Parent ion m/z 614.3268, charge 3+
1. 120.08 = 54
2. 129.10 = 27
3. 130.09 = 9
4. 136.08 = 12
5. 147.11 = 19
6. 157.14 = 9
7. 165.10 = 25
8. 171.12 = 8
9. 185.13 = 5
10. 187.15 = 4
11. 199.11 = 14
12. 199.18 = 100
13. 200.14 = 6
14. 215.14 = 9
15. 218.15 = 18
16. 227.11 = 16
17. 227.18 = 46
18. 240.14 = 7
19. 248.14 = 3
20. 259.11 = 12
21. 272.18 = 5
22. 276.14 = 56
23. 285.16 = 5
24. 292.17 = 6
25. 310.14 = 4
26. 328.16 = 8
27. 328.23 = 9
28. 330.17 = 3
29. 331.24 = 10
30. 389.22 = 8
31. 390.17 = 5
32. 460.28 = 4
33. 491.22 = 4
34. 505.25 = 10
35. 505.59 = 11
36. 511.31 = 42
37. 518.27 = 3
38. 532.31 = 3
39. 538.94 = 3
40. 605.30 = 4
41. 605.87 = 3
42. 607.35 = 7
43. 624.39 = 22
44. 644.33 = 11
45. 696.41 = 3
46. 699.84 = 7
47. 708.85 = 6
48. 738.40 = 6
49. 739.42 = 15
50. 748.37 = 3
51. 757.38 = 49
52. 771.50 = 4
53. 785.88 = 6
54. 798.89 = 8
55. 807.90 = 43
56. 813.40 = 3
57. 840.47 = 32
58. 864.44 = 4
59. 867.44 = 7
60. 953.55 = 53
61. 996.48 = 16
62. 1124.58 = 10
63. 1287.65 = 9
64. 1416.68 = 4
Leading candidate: IITPEYKEEMFELAK
Conf.: 99%
Close rivals: none
PTMs: none
Molecular formula: C85H133N17O26S
Monoisotopic mass: 1839.9328 Da
Error: +14.0 ppm
Intensity explained: 66%
From protein: GNAT family N-acetyltransferase (RAK27_01375, A0AAW9JYM9)
Annotation:
m/z 147.11: y1
m/z 218.15: y2
m/z 331.24: y3
m/z 460.28: y4
m/z 607.35: y5
m/z 738.40: y6
m/z 867.44: y7
m/z 996.48: y8
m/z 1124.58: y9
m/z 1287.65: y10
m/z 644.33: y10^2+
m/z 1416.68: y11
m/z 708.85: y11^2+
m/z 757.38: y12^2+
m/z 505.25: y12^3+
m/z 807.90: y13^2+
m/z 538.94: y13^3+
m/z 864.44: y14^2+
m/z 227.18: b2
m/z 328.23: b3
m/z 129.10: y1-18
m/z 130.09: y1-17
m/z 200.14: y2-18
m/z 699.84: y11-18^2+
m/z 748.37: y12-18^2+
m/z 798.89: y13-18^2+
m/z 199.18: a2
m/z 157.14: int LA-28
m/z 171.12: int TP-28
m/z 185.13: int LA
m/z 187.15: int IT-28
m/z 199.11: int TP
m/z 215.14: int IT
m/z 227.11: int PE
m/z 292.17: int YK
m/z 310.14: int TPE-18
m/z 328.16: int TPE
m/z 390.17: int PEY
m/z 518.27: int PEYK
m/z 120.08: imm F
m/z 136.08: imm Y
m/z 505.59: y12^3+ isotope
Likely also present: FQLTDIPAAPR (2+, m/z 614.85): y2 272.18, b2 276.14, b3 389.22, y5 511.31, b5 605.30, y6 624.39, y7 739.42, y8 840.47, y9 953.55

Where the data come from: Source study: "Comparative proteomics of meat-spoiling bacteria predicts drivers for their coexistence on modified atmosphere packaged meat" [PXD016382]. Conditions of this sample: material: bacterial cells; medium: meat simulation medium; time: exponential growth phase. Proteins were digested with trypsin. Spectra from Q Exactive HF-X, fragmentation method HCD.